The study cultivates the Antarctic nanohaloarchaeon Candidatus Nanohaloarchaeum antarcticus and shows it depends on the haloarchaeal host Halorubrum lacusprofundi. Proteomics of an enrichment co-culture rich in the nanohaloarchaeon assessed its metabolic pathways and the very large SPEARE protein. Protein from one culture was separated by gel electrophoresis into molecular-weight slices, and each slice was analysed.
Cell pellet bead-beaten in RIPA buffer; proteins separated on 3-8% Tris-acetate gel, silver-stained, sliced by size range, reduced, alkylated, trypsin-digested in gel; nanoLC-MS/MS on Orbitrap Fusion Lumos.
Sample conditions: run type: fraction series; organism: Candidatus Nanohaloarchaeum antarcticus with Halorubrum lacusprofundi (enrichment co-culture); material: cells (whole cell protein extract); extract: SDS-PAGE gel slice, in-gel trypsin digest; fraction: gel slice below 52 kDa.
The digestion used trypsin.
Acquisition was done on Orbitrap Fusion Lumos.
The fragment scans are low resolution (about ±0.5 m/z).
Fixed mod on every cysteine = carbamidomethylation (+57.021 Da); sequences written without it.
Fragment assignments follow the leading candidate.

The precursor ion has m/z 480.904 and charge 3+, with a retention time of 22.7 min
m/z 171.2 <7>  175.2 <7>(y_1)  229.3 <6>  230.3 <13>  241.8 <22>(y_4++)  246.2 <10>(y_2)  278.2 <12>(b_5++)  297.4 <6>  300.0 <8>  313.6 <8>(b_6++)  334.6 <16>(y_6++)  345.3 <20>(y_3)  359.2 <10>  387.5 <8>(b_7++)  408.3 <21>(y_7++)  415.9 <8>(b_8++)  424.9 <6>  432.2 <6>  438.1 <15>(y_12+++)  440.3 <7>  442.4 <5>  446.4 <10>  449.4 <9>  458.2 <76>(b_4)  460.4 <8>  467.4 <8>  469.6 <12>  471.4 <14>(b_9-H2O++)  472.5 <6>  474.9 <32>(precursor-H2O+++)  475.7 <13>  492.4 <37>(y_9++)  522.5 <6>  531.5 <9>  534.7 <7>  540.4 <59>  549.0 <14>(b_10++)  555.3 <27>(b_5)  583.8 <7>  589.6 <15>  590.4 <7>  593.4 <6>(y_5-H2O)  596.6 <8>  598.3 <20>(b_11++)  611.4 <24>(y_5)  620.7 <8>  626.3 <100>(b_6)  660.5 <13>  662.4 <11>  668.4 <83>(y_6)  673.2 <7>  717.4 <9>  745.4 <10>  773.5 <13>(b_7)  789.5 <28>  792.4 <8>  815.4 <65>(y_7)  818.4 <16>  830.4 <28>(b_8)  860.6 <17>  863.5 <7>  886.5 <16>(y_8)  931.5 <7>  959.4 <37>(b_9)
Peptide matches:
#1 ERGDPAFGEHVAR [0.99]
Share of listed intensity explained: 65%
Bond coverage: 10 of 12
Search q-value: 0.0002
Observed mass: 1439.690 Da
Residues whose order the peaks leave open: R2-D4